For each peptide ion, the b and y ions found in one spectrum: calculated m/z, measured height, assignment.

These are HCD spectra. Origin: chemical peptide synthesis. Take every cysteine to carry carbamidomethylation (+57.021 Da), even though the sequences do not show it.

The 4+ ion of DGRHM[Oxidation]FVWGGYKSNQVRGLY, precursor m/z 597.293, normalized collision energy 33
- <156.077, 4> "b4³⁺"
- <182.081, 100> "y1"
- <233.611, 9> "b4²⁺"
- <295.165, 20> "y2"
- <307.129, 45> "b5²⁺"
- <349.161, 3> "b8³⁺"
- <380.663, 61> "b6²⁺"
- <430.198, 24> "b7²⁺"
- <466.216, 27> "b4"
- <508.288, 12> "y4"
- <509.928, 6> "y13³⁺"
- <513.238, 1> "b13³⁺"
- <523.237, 9> "b8²⁺"
- <532.796, 11> "y9²⁺"
- <542.951, 3> "y14³⁺"
- <551.253, 2> "b14³⁺"
- <551.748, 5> "b9²⁺"
- <580.259, 10> "b10²⁺"
- <591.974, 4> "y15³⁺"
- <607.356, 13> "y5"
- <613.251, 10> "b5"
- <614.328, 6> "y10²⁺"
- <642.838, 11> "y11²⁺"
- <671.349, 67> "y12²⁺"
- <735.697, 3> "b19³⁺"
- <760.320, 8> "b6"
- <764.389, 72> "y13²⁺"
- <813.923, 7> "y14²⁺"
- <849.458, 13> "y7"
- <859.388, 10> "b7"
- <887.457, 4> "y15²⁺"
- <936.490, 26> "y8"
- <1064.585, 7> "y9"
- <1341.691, 2> "y12"

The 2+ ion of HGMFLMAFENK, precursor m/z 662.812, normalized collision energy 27
- <147.113, 37> "y1"
- <195.088, 100> "b2"
- <261.156, 92> "y2"
- <326.128, 44> "b3"
- <390.198, 21> "y3"
- <394.683, 6> "b7²⁺"
- <426.718, 11> "y7²⁺"
- <473.197, 33> "b4"
- <537.267, 32> "y4"
- <586.281, 35> "b5"
- <608.304, 28> "y5"
- <717.321, 44> "b6"
- <739.344, 30> "y6"
- <788.358, 66> "b7"
- <852.428, 32> "y7"
- <935.427, 41> "b8"
- <999.497, 52> "y8"
- <1064.469, 74> "b9"
- <1130.537, 60> "y9"
- <1178.512, 18> "b10"
- <1187.559, 99> "y10"

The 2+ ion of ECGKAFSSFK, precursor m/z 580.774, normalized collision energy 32
- <147.113, 67> "y1"
- <290.081, 28> "b2"
- <294.181, 36> "y2"
- <347.102, 3> "b3"
- <381.213, 22> "y3"
- <407.727, 5> "y7²⁺"
- <436.237, 15> "y8²⁺"
- <468.245, 42> "y4"
- <475.197, 3> "b4"
- <516.253, 79> "y9²⁺"
- <546.234, 8> "b5"
- <615.314, 47> "y5"
- <686.351, 100> "y6"
- <693.302, 6> "b6"
- <780.334, 3> "b7"
- <814.446, 16> "y7"
- <867.367, 6> "b8"
- <871.467, 90> "y8"
- <1014.435, 6> "b9"
- <1031.498, 5> "y9"

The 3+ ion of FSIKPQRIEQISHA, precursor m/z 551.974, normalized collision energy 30
- <227.114, 21> "y2"
- <235.108, 16> "b2"
- <314.146, 10> "y3"
- <348.192, 1> "b3"
- <351.203, 2> "b6²⁺"
- <427.230, 2> "y4"
- <429.253, 1> "b7²⁺"
- <477.262, 2> "y8²⁺"
- <550.317, 2> "b9²⁺"
- <555.289, 4> "y5"
- <589.817, 100> "y10²⁺"
- <614.346, 12> "b10²⁺"
- <653.865, 38> "y11²⁺"
- <670.888, 9> "b11²⁺"
- <684.331, 2> "y6"
- <701.398, 1> "b6"
- <710.407, 21> "y12²⁺"
- <714.404, 23> "b12²⁺"
- <753.923, 11> "y13²⁺"
- <953.516, 6> "y8"
- <1178.628, 4> "y10"
- <1227.684, 1> "b10"

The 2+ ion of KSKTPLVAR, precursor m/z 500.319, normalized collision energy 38
- <175.119, 86> "y1"
- <216.134, 21> "b2"
- <246.156, 5> "y2"
- <278.184, 9> "y5²⁺"
- <345.224, 7> "y3"
- <555.361, 100> "y5"
- <656.409, 45> "y6"
- <784.504, 36> "y7"
- <871.536, 77> "y8"

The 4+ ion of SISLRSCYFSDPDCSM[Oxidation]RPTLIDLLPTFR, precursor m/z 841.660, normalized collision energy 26
- <175.119, 6> "y1"
- <201.123, 22> "b2"
- <260.648, 15> "y4²⁺"
- <288.155, 4> "b3"
- <317.190, 2> "y5²⁺"
- <322.187, 2> "y2"
- <402.705, 2> "b7²⁺"
- <423.235, 3> "y3"
- <484.237, 5> "b8²⁺"
- <520.288, 100> "y4"
- <557.341, 6> "b5"
- <557.771, 4> "b9²⁺"
- <601.287, 6> "b10²⁺"
- <633.372, 18> "y5"
- <644.373, 2> "b6"
- <658.801, 10> "b11²⁺"
- <683.348, 45> "y17³⁺"
- <746.456, 14> "y6"
- <750.701, 3> "y19³⁺"
- <794.948, 3> "y13²⁺"
- <804.403, 11> "b7"
- <861.483, 22> "y7"
- <918.479, 8> "y15²⁺"
- <967.467, 22> "b8"
- <974.567, 5> "y8"
- <975.992, 6> "y16²⁺"
- <1024.519, 45> "y17²⁺"
- <1039.940, 4> "b17²⁺"
- <1082.032, 10> "y18²⁺"
- <1114.535, 8> "b9"
- <1125.548, 14> "y19²⁺"
- <1195.532, 3> "b20²⁺"
- <1201.567, 7> "b10"
- <1309.588, 6> "b22²⁺"
- <1316.594, 29> "b11"
- <1366.130, 3> "b23²⁺"

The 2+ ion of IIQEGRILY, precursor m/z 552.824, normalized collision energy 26
- <182.081, 26> "y1"
- <227.175, 57> "b2"
- <295.165, 10> "y2"
- <349.203, 10> "b6²⁺"
- <355.234, 18> "b3"
- <405.745, 17> "b7²⁺"
- <408.249, 1> "y3"
- <439.740, 48> "y7²⁺"
- <462.287, 9> "b8²⁺"
- <484.277, 4> "b4"
- <496.282, 17> "y8²⁺"
- <564.350, 1> "y4"
- <621.372, 23> "y5"
- <697.399, 10> "b6"
- <750.414, 40> "y6"
- <810.483, 18> "b7"
- <878.473, 100> "y7"
- <923.567, 12> "b8"
- <991.557, 9> "y8"

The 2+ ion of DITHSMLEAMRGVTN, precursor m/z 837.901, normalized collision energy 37
- <133.061, 51> "y1"
- <229.118, 100> "b2"
- <330.166, 10> "b3"
- <467.225, 16> "b4"
- <554.257, 20> "b5"
- <748.377, 20> "y7"
- <877.420, 18> "y8"
- <990.504, 25> "y9"
- <1121.544, 30> "y10"
- <1208.576, 62> "y11"